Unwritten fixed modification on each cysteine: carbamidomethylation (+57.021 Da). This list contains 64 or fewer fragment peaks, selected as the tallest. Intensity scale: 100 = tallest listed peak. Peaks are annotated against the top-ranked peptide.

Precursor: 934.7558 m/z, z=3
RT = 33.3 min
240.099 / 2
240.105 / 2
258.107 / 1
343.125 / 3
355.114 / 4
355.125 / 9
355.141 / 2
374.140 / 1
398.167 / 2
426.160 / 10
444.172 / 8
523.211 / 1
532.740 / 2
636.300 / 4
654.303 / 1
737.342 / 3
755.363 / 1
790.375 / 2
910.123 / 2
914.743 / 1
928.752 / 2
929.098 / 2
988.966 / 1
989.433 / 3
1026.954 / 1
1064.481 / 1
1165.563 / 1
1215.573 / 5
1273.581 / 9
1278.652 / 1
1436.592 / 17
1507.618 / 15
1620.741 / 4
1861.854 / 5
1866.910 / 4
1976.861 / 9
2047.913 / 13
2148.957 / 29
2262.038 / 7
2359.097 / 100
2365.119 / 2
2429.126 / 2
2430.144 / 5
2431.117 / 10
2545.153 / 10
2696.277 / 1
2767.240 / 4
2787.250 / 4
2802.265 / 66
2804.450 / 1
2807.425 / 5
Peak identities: y21 2359.10 | p 2802.27 | y19 2148.96 | y12 1436.59 | y13 1507.62 | y18 2047.91 | y23 2545.15 | b4-H2O 426.16 | y17 1976.86 | b3-H2O 355.13 | b4 444.17 | y20 2262.04 | y16 1861.85 | y22^2 1215.57 | y22 2430.14 | b6-H2O 636.30 | y8-H2O 989.43 | b7-H2O 737.34 | b2-H2O 240.10 | p-NH3^3 929.10 | y9^2 532.74 | p-H2O^3 928.75 | b7 755.36 | b6 654.30 | b5-H2O 523.21 | y9 1064.48 | b2 258.11
Putative peptide: EQDAPITADQLLAPCDGERTEEGMR (near certain, 99%)
Mods: only the fixed ones
Calculated monoisotopic mass: 2801.2596 Da
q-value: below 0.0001
Taxon: Escherichia coli
Order not fixed by the main ion series: E1-Q2, Q10-L12, P14-D16, G17-R25

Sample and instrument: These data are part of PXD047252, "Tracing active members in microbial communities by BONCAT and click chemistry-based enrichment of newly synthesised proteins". Species listed for the study: Saccharomyces cerevisiae and Escherichia coli str. K-12 substr. W3110. Digestion of the proteins employed trypsin. Spectra from Bruker Daltonics timsTOF series.